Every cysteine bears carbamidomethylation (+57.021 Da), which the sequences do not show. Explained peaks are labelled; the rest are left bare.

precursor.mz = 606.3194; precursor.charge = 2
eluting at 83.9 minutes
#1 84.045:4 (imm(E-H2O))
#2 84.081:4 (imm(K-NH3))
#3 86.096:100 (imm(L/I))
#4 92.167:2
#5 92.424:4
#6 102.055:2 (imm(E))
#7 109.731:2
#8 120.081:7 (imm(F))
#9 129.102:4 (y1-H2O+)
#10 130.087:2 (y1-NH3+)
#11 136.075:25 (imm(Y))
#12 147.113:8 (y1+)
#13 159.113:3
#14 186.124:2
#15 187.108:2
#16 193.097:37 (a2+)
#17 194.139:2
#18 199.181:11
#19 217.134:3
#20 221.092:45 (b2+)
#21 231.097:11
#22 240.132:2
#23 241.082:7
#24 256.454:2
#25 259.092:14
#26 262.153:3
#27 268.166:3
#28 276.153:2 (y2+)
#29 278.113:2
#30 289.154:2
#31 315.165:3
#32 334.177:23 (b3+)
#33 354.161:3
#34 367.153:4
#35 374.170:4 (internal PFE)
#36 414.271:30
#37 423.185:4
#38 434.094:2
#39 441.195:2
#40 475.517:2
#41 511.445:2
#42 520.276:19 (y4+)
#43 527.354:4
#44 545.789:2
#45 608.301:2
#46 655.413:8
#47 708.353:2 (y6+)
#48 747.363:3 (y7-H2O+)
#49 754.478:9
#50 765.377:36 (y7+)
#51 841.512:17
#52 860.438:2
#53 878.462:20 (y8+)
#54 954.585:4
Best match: GYLLGTSPFEK (confidence 99%)
Modified residues: none | Chemical formula: C57H86N12O17 | Error: +0.7 ppm | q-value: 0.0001 | Measured neutral mass: 1210.624 Da | Order not shown by the fragments: G1-Y2, T6-S7, P8-F9
Likely also present: EEISVQLPGIK, 2+, precursor 606.85. Ions: 259.09 b2+; 414.27 y4+; 527.35 y5+; 655.41 y6+; 754.48 y7+; 841.51 y8+

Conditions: Conditions of this sample: organism: Helicobacter pylori. Enzyme used for proteolysis: trypsin.